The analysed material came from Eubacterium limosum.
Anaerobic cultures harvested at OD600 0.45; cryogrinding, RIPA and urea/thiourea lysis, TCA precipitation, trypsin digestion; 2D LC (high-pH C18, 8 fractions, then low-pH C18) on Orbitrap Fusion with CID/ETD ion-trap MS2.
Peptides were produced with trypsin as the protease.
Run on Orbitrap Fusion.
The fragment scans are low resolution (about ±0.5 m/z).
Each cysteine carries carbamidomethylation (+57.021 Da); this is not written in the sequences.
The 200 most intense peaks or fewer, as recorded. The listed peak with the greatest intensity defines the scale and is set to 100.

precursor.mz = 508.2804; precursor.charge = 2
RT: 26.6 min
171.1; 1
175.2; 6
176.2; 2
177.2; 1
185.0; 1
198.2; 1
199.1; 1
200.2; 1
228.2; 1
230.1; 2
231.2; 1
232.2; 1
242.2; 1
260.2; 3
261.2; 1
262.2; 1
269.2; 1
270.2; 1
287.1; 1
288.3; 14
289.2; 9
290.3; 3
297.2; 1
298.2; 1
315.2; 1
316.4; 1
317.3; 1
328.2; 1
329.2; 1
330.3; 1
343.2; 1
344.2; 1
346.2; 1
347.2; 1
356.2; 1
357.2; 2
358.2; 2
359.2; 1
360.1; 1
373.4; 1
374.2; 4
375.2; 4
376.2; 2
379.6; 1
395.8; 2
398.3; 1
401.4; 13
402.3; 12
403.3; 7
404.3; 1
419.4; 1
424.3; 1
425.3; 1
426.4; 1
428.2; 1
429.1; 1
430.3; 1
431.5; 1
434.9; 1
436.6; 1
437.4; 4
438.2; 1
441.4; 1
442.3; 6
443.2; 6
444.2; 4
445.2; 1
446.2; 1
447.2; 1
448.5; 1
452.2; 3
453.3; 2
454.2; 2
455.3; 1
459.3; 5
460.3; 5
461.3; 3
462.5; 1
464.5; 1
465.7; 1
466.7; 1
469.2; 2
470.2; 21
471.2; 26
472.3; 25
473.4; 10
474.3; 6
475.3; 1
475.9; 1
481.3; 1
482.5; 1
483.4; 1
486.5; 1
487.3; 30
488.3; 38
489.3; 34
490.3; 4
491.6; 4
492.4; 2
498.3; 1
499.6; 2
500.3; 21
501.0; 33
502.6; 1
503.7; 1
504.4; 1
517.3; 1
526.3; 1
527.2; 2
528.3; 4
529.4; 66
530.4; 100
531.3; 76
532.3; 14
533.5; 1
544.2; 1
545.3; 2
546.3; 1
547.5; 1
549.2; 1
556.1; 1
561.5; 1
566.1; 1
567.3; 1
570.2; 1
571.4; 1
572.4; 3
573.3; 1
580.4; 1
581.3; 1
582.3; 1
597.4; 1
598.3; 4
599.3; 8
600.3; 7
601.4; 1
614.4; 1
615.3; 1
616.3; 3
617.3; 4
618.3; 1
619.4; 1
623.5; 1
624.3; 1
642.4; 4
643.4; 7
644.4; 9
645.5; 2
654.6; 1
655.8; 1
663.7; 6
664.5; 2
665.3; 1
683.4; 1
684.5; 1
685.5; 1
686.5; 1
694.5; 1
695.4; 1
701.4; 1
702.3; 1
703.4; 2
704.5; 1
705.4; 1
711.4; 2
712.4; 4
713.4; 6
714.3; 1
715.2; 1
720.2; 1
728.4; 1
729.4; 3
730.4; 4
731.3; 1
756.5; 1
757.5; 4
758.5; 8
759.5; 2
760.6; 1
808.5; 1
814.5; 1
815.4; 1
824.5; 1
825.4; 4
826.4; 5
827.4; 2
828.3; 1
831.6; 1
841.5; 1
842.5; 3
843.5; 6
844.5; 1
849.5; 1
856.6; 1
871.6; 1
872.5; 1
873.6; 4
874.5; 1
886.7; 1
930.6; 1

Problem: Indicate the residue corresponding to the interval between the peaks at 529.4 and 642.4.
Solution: The observed gap, 113.0, agrees with the residue mass of leucine or isoleucine (L/I), 113.1.

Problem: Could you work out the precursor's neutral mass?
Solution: A neutral mass of 1014.546 Da follows from (m/z − 1.00728) × 2.

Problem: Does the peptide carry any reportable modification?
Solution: No, none to report.

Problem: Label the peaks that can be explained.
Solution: 529.4 (y5), 487.3 (b5), 470.2 (b5-NH3), 288.3 (y2), 401.4 (y3), 175.2 (y1), 459.3 (a5), 374.2 (b4), 642.4 (y6), 598.3 (b7-NH3), 260.2 (b3), 527.2 (b6-NH3), 357.2 (b4-NH3), 469.2 (b5-H2O)

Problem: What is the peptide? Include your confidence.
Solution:
1. SGDNIGALLR: 0.99

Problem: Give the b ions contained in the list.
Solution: b3, b4 and b5.

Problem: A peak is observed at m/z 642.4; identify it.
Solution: The signal at m/z 642.4 corresponds to y6, namely the last 6 residues (IGALLR), charge 1+.